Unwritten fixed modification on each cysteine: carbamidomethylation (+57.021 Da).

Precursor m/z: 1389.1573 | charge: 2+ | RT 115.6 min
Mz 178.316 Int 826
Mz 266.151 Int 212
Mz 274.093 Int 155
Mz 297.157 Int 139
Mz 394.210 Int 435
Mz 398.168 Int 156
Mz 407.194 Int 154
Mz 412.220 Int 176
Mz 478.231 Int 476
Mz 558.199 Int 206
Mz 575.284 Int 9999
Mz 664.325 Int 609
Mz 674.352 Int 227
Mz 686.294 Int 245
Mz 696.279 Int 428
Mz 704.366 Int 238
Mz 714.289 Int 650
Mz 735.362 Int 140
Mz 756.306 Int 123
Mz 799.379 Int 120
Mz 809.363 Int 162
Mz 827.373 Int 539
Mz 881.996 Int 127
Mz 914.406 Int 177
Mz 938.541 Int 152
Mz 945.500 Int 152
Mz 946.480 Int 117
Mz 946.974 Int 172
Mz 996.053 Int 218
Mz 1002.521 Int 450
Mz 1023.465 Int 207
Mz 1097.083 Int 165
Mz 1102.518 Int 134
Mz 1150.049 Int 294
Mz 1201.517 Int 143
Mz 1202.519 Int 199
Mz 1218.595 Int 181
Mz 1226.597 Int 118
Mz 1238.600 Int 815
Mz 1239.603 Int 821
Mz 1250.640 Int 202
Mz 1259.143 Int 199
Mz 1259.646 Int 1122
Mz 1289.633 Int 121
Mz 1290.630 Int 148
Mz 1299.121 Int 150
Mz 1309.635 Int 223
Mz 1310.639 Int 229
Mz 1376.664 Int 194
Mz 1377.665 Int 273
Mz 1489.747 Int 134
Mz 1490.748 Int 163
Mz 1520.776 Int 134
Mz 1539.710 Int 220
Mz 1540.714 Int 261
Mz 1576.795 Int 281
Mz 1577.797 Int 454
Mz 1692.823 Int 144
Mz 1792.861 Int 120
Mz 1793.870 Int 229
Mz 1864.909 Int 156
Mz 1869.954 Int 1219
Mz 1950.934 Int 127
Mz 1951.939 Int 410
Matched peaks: 478.231 -> y4 | 575.284 -> y5 +P | 674.352 -> y6 +V | 1238.600 -> y11 | 1309.635 -> y12 +A | 1576.795 -> y15 +GPL | 1792.861 -> y17 +TD | 1950.934 -> y19 +SA | 398.168 -> b5 | 558.199 -> b6 +C | 714.289 -> b8 +GV | 827.373 -> b9 +I | 914.406 -> b10 +S | 1201.517 -> b13 +ATD | 1539.710 -> b17 | 696.279 -> b8-H2O | 809.363 -> b9-H2O | 686.294 -> a8 | 799.379 -> a9 | 266.151 -> int PPA | 297.157 -> int PAQ | 394.210 -> int PPAQ | 664.325 -> int PCHGLV | 1202.519 -> b13 isotope | 1239.603 -> y11 isotope | 1310.639 -> y12 isotope | 1540.714 -> b17 isotope | 1577.797 -> y15 isotope | 1793.870 -> y17 isotope
Assignment: GGPDACGVISATDGPLAPCHGLVPPAQY
Confidence: fairly high
Other candidates: n/a
Molecular formula: C120H185N33O39S2
Theoretical neutral mass: 2776.2949 Da
Precursor mass error: +1.9 ppm
Bond coverage: 12 of 27
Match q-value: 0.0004
Protein match: IgGFc-binding protein (FCGBP, Q9Y6R7)
Species: Homo sapiens
Observed mass: 2776.300 Da

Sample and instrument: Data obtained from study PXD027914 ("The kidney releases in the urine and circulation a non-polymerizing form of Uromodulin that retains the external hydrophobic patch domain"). Source organism: Homo sapiens. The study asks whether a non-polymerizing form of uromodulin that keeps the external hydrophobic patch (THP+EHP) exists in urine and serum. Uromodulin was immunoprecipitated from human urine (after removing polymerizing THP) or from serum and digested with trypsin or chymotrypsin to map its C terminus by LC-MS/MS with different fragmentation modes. Protease used: chymotrypsin. Peptide fragmentation: HCD.